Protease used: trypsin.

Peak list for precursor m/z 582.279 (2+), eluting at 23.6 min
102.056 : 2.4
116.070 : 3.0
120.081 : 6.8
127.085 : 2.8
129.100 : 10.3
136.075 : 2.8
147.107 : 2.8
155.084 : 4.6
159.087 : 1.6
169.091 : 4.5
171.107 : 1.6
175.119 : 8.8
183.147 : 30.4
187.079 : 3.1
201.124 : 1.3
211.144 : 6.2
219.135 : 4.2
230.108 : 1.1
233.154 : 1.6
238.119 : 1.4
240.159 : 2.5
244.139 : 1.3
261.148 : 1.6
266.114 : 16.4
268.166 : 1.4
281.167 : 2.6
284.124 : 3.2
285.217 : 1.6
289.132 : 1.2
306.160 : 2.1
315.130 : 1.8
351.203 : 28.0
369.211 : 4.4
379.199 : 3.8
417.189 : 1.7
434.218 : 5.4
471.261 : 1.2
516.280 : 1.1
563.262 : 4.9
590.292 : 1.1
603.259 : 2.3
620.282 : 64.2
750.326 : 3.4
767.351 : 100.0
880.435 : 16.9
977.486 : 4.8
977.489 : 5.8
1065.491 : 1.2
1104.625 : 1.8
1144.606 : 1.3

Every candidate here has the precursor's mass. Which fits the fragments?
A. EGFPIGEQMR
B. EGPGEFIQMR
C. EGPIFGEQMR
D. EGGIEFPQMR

The answer is C. Matched b and y ions stand at 6 for A, 6 for B, 9 for C and 4 for D.

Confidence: 99%
Fragment ions: 102.056 = a1; 120.081 = imm(F); 175.119 = y1; 211.144 = PI internal; 266.114 = b3-H2O; 268.166 = GPI internal; 284.124 = b3; 289.132 = y2-NH3; 306.160 = y2; 315.130 = GEQ internal; 379.199 = b4-H2O; 417.189 = y3-NH3; 434.218 = y3; 563.262 = y4; 603.259 = y5-NH3; 620.282 = y5; 750.326 = y6-NH3; 767.351 = y6; 880.435 = y7; 977.486 = y8